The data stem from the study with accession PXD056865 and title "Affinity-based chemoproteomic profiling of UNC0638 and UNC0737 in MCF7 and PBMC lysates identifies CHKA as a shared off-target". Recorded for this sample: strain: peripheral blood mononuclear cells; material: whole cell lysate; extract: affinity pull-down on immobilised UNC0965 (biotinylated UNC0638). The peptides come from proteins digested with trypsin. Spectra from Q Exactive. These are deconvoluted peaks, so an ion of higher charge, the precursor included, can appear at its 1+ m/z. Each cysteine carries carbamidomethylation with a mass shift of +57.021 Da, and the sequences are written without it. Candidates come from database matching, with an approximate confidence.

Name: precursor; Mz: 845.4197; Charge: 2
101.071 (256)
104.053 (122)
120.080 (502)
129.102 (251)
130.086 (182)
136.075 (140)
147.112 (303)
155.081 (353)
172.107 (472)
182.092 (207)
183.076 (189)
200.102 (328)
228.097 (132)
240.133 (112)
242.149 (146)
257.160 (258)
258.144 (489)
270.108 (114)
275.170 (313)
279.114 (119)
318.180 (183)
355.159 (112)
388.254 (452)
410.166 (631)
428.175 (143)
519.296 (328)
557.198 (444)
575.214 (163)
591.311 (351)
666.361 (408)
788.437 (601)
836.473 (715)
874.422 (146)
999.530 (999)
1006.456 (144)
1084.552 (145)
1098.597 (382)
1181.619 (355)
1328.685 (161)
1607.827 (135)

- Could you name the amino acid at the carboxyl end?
  Lysine, written K.

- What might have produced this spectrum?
  QASGTM[Oxidation]VYGLFMLQK, probability 99%

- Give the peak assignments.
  [(147.112, "y1 +K"), (275.170, "y2 +Q"), (388.254, "y3 +L"), (519.296, "y4 +M"), (666.361, "y5 +F"), (836.473, "y7 +GL"), (999.530, "y8 +Y"), (1098.597, "y9 +V"), (200.102, "b2 +QA"), (129.102, "y1-H2O"), (130.086, "y1-NH3"), (257.160, "y2-H2O"), (258.144, "y2-NH3"), (182.092, "b2-H2O"), (183.076, "b2-NH3"), (270.108, "b3-NH3"), (428.175, "b5-NH3"), (575.214, "b6-NH3"), (1006.456, "b10-H2O"), (101.071, "a1"), (172.107, "a2"), (242.149, "internal LQ"), (279.114, "internal FM"), (318.180, "internal GLF"), (104.053, "Imm-M"), (120.080, "Imm-F"), (136.075, "Imm-Y")]